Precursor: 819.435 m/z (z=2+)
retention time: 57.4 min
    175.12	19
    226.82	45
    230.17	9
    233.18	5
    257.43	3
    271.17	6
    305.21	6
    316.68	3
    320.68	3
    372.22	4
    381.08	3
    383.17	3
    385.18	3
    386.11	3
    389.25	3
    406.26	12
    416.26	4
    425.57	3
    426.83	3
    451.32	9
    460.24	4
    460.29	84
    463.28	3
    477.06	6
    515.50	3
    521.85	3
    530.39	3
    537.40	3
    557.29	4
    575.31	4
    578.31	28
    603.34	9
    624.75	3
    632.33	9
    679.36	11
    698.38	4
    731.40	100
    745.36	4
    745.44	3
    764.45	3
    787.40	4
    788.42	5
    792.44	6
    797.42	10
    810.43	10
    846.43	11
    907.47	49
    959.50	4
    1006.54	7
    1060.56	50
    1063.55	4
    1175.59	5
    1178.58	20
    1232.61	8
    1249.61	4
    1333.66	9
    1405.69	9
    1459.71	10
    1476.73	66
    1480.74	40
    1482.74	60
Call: (tmtpro)-TGDTIDVGDATLR (0.99)
Modified residues: a TMTpro tag on the N-terminus | Calculated monoisotopic mass: 1636.8593 Da | Explained intensity: 57% | Precursor neutral mass: 1636.855 Da | Order not shown by the fragments: T11-L12
Peaks accounted for: 175.12 y1 +R, 389.25 y3 +TL, 460.29 y4 +A, 575.31 y5 +D, 632.33 y6 +G, 731.40 y7 +V, 846.43 y8 +D, 959.50 y9 +I, 1060.56 y10 +T, 1175.59 y11 +D, 1232.61 y12 +G, 406.26 b1 +(tmtpro)-T, 463.28 b2 +G, 578.31 b3 +D, 679.36 b4 +T, 792.44 b5 +I, 907.47 b6 +D, 1006.54 b7 +V, 1063.55 b8 +G, 1178.58 b9 +D, 1249.61 b10 +A, 271.17 y2-NH3, 372.22 y3-NH3, 764.45 a5, 810.43 p-H2O++, 305.21 whole tag

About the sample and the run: Enzyme used for proteolysis: trypsin. Instrument = Orbitrap Fusion Lumos.